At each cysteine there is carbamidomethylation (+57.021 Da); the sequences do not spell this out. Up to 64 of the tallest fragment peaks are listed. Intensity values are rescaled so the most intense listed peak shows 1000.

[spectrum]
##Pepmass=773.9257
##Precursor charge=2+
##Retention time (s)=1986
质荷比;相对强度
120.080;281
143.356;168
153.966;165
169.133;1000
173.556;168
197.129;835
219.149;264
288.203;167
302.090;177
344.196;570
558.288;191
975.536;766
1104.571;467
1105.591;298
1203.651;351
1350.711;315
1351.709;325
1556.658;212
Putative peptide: PVFVEGPFSLWLR
Chance of being right: 0.90
Mods: none; Elemental formula: C77H111N17O17; Monoisotopic mass: 1545.8344 Da; Mass error: +1.6 ppm; Protein match: Evolutionarily conserved signaling intermediate in Toll pathway, mitochondrial (ECSIT, Q9BQ95); Protein's organism: Homo sapiens; Measured neutral mass: 1545.837 Da; Stretches of unproven order: P1-V2, G6-W11, L12-R13
What each peak is: imm. F at 120.080, a2 at 169.133, b2 at 197.129, y2 at 288.203, b3 at 344.196, y8 at 975.536, y9 at 1104.571, y10 at 1203.651, y11 at 1350.711, y11 isotope at 1351.709

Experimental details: The biological material was derived from Homo sapiens. Sample conditions: run type: fraction series; strain: 143B osteosarcoma-derived cybrid; genotype: lacking mitochondrial MT-CO1 (Cox1); extract: blue-native gel slice, in-gel tryptic digest; fraction: 30. Protease: trypsin. Acquired on Q Exactive with HCD.